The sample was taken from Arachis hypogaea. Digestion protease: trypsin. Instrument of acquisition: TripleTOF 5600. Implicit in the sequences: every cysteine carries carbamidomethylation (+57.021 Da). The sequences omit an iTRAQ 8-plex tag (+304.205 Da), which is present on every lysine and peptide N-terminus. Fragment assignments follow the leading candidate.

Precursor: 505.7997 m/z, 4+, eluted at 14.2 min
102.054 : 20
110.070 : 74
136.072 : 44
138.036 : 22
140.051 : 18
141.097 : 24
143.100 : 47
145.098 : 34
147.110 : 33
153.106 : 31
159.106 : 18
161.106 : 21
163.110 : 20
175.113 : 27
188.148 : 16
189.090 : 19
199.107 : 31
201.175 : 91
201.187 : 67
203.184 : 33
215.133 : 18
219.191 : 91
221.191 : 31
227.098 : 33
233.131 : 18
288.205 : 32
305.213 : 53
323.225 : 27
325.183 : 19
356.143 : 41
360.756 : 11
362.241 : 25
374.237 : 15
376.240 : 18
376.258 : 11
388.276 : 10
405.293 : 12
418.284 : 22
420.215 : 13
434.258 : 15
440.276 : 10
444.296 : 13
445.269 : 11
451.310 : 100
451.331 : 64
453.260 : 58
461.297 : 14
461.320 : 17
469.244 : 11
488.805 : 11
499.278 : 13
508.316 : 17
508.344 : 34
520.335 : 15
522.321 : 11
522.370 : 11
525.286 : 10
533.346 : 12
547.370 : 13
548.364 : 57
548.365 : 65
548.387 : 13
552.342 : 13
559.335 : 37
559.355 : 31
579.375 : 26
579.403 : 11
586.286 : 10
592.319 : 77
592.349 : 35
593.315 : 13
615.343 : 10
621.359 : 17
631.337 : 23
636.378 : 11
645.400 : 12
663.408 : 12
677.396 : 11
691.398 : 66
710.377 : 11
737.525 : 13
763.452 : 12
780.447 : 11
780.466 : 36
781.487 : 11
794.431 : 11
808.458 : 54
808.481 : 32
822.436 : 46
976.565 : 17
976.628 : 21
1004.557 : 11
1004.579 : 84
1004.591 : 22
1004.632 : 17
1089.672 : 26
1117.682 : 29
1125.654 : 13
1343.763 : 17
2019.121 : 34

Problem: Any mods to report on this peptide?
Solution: No, nothing to report.

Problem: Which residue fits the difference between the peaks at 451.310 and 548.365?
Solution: Subtraction gives 97.055, which matches the residue mass of proline (P) (97.053).

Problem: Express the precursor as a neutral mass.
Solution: First m/z − 1.00728, then × 4: 2019.170 Da.

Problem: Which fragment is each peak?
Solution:
- y1+, 451.310
- y2+, 548.365
- y11++, 780.447
- b1+, 461.320
- b3+, 645.400
- b4+, 808.458
- b5++, 453.260
- b6+, 1004.579
- b7+, 1117.682
- b7++, 559.335
- b9+, 1343.763
- a4+, 780.466
- a7+, 1089.672
- imm E, 102.054
- whole tag, 305.213

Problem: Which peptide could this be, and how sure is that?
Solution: RPSYPVLPEEPK
ID confidence: confident
Other possibilities: n/a

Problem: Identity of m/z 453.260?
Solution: Identity of m/z 453.260: b5++ - the first 5 residues (RPSYP), charge 2+.

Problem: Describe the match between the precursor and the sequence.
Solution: Theoretical m/z 505.7976; mass error +4.1 ppm.

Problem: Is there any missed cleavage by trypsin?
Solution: No site was missed.

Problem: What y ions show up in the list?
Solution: y1, y2 and y11.